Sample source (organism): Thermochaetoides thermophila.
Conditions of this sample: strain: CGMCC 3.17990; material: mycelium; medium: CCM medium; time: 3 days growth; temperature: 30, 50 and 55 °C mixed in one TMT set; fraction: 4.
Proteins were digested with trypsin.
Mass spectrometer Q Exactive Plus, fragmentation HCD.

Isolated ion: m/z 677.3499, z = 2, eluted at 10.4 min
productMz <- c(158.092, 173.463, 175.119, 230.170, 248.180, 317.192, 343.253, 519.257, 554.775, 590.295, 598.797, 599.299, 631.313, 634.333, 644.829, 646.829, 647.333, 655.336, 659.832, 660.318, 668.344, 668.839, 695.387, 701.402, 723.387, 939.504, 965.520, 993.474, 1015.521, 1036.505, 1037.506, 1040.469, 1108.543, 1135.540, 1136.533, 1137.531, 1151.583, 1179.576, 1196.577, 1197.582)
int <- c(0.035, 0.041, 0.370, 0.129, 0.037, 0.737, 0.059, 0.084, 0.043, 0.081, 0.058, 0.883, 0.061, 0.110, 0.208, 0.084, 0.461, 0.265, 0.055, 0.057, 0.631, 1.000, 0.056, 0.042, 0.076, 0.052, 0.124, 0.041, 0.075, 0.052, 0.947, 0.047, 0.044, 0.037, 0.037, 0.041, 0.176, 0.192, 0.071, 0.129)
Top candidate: [TMT6plex]-ITQEQADAAR with a sodium ion in place of a proton (+21.982 Da) (unlocalised)
Certainty: 0.90
Protein's organism: Chaetomium thermophilum | Observed mass: 1352.685 Da
Marked peaks:
y1-17: 158.092
y1: 175.119
cleaved tag: 230.170
y3: 317.192
b1: 343.253
y6: 631.313
parent-18^2: 668.344
parent-17^2: 668.839
a4: 695.387
b4: 723.387
b7: 1037.506
b8: 1108.543
a9: 1151.583
b9: 1179.576